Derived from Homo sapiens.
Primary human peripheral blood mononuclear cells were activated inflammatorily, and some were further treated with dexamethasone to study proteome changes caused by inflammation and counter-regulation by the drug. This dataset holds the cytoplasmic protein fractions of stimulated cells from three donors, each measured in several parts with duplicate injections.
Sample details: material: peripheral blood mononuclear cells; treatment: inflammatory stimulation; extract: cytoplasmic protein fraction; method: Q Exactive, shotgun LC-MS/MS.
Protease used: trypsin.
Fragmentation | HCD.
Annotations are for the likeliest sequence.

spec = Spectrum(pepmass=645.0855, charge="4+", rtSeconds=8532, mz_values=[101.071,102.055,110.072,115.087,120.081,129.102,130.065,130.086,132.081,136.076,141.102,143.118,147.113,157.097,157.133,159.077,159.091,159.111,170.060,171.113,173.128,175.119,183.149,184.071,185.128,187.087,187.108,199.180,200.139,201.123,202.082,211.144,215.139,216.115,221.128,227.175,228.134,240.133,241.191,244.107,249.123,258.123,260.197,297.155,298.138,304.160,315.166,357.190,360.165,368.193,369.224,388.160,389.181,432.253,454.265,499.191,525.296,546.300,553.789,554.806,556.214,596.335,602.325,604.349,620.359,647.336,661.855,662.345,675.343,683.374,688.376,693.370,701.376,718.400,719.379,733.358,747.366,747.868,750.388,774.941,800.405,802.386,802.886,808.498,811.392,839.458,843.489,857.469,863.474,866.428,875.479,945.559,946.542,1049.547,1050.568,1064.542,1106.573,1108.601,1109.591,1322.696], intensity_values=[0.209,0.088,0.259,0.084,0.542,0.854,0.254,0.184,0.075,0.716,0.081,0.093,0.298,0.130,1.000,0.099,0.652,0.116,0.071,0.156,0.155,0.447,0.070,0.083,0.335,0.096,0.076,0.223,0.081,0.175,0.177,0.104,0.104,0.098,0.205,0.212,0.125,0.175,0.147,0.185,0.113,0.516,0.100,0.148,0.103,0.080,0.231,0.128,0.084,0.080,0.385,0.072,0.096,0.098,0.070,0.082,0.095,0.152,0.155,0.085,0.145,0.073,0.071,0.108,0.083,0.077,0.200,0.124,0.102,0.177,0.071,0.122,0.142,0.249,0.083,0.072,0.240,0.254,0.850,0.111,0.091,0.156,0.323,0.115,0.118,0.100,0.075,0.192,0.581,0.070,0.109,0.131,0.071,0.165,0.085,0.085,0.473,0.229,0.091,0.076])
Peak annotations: 175.119 [y1 +R], 304.160 [y2 +E], 432.253 [y3 +K], 546.300 [y4 +N], 693.370 [y5 +F], 750.388 [y6 +G], 863.474 [y7 +L], 1049.547 [y8 +W], 1106.573 [y9 +G], 553.789 [y9++], 675.343 [y11++ +GW], 747.366 [y13++ +GS], 811.392 [y14++ +Q], 701.376 [b7], 857.469 [b9 +VG], 733.358 [y6-NH3], 802.386 [y14-H2O++], 802.886 [y14-NH3++], 240.133 [b2-H2O], 454.265 [b4-H2O], 525.296 [b5-H2O], 596.335 [b6-H2O], 683.374 [b7-H2O], 839.458 [b9-H2O], 1064.542 [b21-H2O++], 102.055 [a1], 184.071 [GSG-H2O internal], 202.082 [GSG internal], 315.166 [ASVG internal], 357.190 [GWL internal], 388.160 [GSGW internal], 101.071 [imm(Q)], 120.081 [imm(F)], 159.091 [imm(W)], 747.868 [y13++ 13C]
Candidate: EKLTAASVGVQGSGWGWLGFNKER
Confidence: 0.99
Chemical formula: C116H177N33O34 | Precursor mass error: -0.3 ppm | Share of listed intensity explained: 41% | Protein match: Superoxide dismutase [Mn], mitochondrial (SOD2, P04179) | Location: 133-156 | Taxon: Homo sapiens | Measured neutral mass: 2576.313 Da | Order not fixed by the main ion series: E1-S7, V8-G9, G12-S13, G14-W15